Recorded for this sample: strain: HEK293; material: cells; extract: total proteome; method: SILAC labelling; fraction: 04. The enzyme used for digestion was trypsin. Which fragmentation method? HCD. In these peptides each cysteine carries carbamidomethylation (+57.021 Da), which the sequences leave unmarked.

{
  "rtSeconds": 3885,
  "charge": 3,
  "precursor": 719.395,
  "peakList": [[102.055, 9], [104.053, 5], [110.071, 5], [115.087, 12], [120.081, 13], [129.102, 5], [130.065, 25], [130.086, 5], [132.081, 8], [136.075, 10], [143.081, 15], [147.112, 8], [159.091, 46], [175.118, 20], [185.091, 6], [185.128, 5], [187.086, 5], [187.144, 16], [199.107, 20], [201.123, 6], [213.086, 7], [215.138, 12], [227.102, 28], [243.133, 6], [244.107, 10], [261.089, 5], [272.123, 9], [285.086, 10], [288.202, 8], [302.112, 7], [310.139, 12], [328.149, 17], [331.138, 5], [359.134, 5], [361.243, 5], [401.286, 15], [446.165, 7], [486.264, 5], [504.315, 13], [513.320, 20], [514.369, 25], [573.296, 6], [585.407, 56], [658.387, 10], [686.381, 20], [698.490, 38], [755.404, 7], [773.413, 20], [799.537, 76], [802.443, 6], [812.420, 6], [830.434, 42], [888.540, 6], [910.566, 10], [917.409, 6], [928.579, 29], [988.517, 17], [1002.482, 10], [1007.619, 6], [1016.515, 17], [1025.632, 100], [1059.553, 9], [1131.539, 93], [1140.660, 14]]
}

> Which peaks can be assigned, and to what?
175.12	y1
288.20	y2
401.29	y3
514.37	y4
585.41	y5
698.49	y6
799.54	y7
928.58	y8
1025.63	y9
513.32	y9++
1140.66	y10
215.14	b2
486.26	b4
573.30	b5
686.38	b6
773.41	b7
830.43	b8
1016.52	b9
1131.54	b10
910.57	y8-H2O
1007.62	y9-H2O
504.32	y9-H2O++
755.40	b7-H2O
812.42	b8-H2O
187.14	a2
658.39	a6
802.44	a8
988.52	a9
185.09	int(DP-CO)
185.13	int(LA)
199.11	int(PE-CO)
201.12	int(SL)
213.09	int(DP)
227.10	int(PE)
244.11	int(GW)
302.11	int(WD)
310.14	int(PET-H2O)
328.15	int(PET)
331.14	int(SGW)
359.13	int(GWD)
446.17	int(SGWD)
102.06	imm E
159.09	imm W

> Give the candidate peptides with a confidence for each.
TLRDSLSGWDPETLALLLR (prob. 0.99)

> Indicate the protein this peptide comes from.
Separin (ESPL1, Q14674), residues 568 to 586.